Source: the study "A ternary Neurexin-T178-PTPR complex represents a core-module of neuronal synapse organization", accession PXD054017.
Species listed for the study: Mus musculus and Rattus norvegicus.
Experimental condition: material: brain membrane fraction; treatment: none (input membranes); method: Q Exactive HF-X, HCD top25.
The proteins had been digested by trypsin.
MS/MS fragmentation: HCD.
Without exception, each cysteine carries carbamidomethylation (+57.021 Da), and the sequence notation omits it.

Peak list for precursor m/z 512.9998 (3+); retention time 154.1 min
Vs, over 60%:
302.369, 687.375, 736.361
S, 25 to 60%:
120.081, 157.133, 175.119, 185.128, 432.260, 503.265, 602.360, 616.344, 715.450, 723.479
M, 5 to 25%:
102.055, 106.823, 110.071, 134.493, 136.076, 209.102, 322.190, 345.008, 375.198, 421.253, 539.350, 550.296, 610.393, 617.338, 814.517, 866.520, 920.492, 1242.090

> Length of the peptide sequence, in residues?
16 residues in total.

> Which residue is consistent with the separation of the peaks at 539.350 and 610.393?
A difference of 71.043 is observed; it matches alanine (A), residue mass 71.037.

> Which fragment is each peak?
y1 = 175.119, y4 = 432.260, y6 = 602.360, y7 = 715.450, y8 = 814.517, b2 = 185.128, b6 = 539.350, b7 = 610.393, b8 = 723.479, a2 = 157.133

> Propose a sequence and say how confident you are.
LALVAAALVLVASGLR
Estimated probability: 99%
Apparently also in the isolation window: HALVEADIAIQAER, 3+, precursor 512.61. Ions: b2 = 209.102, b3 = 322.190, y3 = 375.198, b4 = 421.253, y4 = 503.265, b5 = 550.296, y5 = 616.344, y6 = 687.375, b7 = 736.361, b9 = 920.492